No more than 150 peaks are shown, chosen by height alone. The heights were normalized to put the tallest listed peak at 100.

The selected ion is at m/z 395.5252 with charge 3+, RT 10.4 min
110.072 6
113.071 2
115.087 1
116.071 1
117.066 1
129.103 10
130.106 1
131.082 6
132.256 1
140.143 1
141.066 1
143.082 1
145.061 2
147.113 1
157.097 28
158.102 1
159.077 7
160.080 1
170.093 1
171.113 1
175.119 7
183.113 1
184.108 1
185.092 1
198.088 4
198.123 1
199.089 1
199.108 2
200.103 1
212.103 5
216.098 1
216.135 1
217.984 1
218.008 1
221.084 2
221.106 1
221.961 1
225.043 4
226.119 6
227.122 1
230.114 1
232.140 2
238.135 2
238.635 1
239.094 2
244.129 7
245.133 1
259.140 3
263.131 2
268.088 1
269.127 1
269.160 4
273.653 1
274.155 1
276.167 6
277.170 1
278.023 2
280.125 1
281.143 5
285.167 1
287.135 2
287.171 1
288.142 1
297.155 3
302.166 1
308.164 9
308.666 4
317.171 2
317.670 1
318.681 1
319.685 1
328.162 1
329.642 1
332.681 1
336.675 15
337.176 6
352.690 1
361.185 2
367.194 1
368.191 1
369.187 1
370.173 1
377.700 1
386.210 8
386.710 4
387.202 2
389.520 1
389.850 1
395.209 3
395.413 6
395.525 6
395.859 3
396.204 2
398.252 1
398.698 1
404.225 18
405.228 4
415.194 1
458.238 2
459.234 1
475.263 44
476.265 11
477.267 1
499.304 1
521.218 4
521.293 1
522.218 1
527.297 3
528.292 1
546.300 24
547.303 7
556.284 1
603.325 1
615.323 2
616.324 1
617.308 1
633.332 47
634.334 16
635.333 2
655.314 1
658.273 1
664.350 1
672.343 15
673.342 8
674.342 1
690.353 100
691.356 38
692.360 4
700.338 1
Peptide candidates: {"RQIEHC[+57.0215]EGR": 0.90}
Formula: C46H77N19O16S | Explained intensity: 7% | Bonds covered: 7 of 8 | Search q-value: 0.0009 | Species: Homo sapiens | Neutral mass: 1183.554 Da
Peak identities: 175.119 (y1); 232.140 (y2); 361.185 (y3); 521.218 (y4); 658.273 (y5); 329.642 (y5^2); 285.167 (b2); 398.252 (b3); 527.297 (b4); 664.350 (b5); 332.681 (b5^2); 389.520 (precursor-H2O^3); 395.525 (precursor^3); 110.072 (immonium H); 389.850 (precursor-H2O^3 M+1); 395.859 (precursor^3 M+1); 522.218 (y4 M+1)
Probable second peptide in the scan: VGSAAQTR (2+), giving 157.097 (b2); 244.129 (b3); 276.167 (y2); 404.225 (y3); 475.263 (y4); 546.300 (y5); 633.332 (y6); 690.353 (y7)

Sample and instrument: The material is from Homo sapiens. Proteolytic enzyme: trypsin. Fragmentation was carried out by HCD, with Q Exactive as the instrument.